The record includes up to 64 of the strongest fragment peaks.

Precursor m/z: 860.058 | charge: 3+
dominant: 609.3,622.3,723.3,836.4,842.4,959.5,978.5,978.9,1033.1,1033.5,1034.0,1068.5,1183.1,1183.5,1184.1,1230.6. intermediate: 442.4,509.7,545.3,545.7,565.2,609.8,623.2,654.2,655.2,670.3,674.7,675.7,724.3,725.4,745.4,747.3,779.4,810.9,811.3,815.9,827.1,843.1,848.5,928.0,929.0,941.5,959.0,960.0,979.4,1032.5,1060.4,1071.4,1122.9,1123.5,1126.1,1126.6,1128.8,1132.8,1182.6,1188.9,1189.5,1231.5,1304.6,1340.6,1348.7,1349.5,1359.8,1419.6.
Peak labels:
654.2,y5
1230.6,y10
545.7,b12 2+
609.3,b14 2+ +AG
1348.7,b15 +M
674.7,b15 2+
723.3,b16 2+ +P
815.9,b18 2+ +GQ
1060.4,b22 2+
848.5,a9
1231.5,y10 M+1
1349.5,b15 M+1
Rank 1: YQQATAAAAAAAAGMPGQFM[+15.9949]PPMFY [long shot]; else YQQATAAAAAAAAGMPGQFMPPM[+15.9949]FY [long shot]
The doubt is over which residue is modified.

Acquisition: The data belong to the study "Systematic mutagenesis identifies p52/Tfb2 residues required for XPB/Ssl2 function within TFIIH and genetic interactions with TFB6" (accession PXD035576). The sample under study is from Saccharomyces cerevisiae. Sample details: material: Rad3-protein A immunoprecipitate (TFIIH) from whole-cell extract; medium: CSM minus leucine; extract: IgG pull-down, TEV elution, trypsin digest. Cleavage enzyme: trypsin. Mass spectrometer used: Orbitrap Eclipse. Expect fragment mass errors of up to 0.5 m/z.